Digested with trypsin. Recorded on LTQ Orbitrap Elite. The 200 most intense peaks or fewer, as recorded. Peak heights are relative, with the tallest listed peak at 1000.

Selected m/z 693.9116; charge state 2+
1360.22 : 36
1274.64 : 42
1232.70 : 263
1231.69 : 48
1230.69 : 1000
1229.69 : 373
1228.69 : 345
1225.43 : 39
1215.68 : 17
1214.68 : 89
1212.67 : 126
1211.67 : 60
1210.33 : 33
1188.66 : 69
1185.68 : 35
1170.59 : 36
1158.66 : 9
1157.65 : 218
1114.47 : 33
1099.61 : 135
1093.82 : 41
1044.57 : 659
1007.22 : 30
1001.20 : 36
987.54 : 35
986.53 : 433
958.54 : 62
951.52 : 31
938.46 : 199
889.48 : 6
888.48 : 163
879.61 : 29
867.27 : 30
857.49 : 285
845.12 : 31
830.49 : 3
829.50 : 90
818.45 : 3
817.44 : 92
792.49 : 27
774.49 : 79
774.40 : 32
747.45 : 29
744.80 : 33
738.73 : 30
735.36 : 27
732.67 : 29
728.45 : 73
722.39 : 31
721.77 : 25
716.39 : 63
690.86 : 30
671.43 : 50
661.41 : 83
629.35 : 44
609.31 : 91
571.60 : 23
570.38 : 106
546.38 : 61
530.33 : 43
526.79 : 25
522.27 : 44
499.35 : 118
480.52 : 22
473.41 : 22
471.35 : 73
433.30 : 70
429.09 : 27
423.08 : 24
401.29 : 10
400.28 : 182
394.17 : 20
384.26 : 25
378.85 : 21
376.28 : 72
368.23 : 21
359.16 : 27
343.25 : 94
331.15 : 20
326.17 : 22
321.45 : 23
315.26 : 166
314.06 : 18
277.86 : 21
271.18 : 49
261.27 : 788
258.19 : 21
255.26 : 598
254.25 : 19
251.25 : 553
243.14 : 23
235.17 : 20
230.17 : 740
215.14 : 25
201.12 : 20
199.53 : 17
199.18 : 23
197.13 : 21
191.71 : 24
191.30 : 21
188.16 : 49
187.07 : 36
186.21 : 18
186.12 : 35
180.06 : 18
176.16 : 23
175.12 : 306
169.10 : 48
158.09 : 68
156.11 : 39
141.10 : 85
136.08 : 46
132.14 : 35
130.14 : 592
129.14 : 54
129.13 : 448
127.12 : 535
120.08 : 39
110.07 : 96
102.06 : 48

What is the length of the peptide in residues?
The peptide has 11 residues.

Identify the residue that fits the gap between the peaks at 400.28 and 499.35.
Subtraction gives 99.07, which matches the residue mass of valine (V) (99.07).

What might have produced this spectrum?
(tmt)-IGVATGEELLR, 99%

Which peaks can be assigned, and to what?
230.17 [tag ion], 1044.57 [y10+], 130.14 [reporter ion], 127.12 [reporter ion], 129.13 [reporter ion], 986.53 [b8+], 175.12 [y1+], 857.49 [b7+], 400.28 [b2+], 315.26 [a1+], 888.48 [y8+], 1099.61 [b9+], 499.35 [b3+], 570.38 [b4+], 343.25 [b1+], 817.44 [y7+], 829.50 [a7+], 471.35 [a3+], 728.45 [b6+], 158.09 [y1-NH3+], 716.39 [y6+], 958.54 [a8+], 129.14 [reporter ion], 671.43 [b5+], 271.18 [y2-NH3+], 102.06 [imm(E)], 530.33 [y4+], 987.54 [b8+ isotope], 359.16 [internal ATGE], 384.26 [y3-NH3+], 401.29 [y3+], 889.48 [y8+ isotope], 818.45 [y7+ isotope]

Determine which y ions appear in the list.
y1, y3, y4, y6, y7, y8 and y10.